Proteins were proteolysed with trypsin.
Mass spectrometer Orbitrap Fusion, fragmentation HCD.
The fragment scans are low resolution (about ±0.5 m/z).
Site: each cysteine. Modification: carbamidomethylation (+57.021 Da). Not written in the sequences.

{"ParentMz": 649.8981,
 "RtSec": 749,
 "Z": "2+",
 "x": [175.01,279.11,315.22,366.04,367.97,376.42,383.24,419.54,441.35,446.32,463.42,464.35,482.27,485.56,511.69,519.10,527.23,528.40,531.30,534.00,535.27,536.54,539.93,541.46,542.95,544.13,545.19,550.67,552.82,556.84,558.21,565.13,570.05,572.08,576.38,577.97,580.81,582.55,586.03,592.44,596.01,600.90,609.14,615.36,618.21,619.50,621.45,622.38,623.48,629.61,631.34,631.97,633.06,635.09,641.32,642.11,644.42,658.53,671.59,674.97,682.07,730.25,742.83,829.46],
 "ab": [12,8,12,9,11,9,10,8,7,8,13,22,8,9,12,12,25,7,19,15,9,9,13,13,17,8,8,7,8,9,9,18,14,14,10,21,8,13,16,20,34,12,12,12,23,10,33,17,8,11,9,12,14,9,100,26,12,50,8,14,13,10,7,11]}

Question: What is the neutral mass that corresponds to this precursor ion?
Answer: M = (m/z − 1.00728) × 2 = 1297.782 Da.

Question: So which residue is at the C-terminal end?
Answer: The residue is arginine (R).

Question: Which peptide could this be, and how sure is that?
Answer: RTITADIKKPR
Conf.: 90%
Close rivals: none

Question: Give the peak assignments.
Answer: 175.01 [y1+], 441.35 [b8-H2O++], 641.32 [y5+], 658.53 [b6+]

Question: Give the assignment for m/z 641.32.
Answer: Identity of m/z 641.32: y5+ - the last 5 residues (IKKPR), charge 1+.

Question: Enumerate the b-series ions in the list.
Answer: b6.

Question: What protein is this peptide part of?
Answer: Translation initiation factor IF-2 (infB, A0A2N9AQR3), residues 271 to 281.